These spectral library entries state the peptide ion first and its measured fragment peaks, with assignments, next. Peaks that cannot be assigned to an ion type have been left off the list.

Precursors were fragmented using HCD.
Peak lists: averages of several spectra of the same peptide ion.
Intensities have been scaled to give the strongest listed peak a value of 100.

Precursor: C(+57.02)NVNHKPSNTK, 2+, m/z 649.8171
110.071 | 6 [imm(H)]; 129.102 | 25 [y1-H2O]; 130.086 | 8 [y1-NH3]; 133.042 | 25 [a1]; 147.112 | 9 [y1];
230.149 | 5 [y2-H2O]; 248.160 | 22 [y2]; 258.053 | 7 [b2-NH3]; 266.161 | 6 [int HK]; 275.079 | 61 [b2];
346.154 | 10 [a3]; 362.203 | 7 [y3]; 374.148 | 23 [b3]; 449.238 | 7 [y4]; 512.778 | 9 [y9^2+];
546.285 | 85 [y5]; 597.256 | 8 [a5]; 608.220 | 8 [b5-NH3]; 625.249 | 9 [b5]; 640.810 | 24 [prec-H2O^2+];
641.304 | 100 [prec-NH3^2+]; 674.380 | 23 [y6]; 736.315 | 8 [b6-NH3]; 753.341 | 32 [b6]; 811.437 | 17 [y7];
925.473 | 22 [y8]; 1024.541 | 7 [y9]
Chance of being right: 99%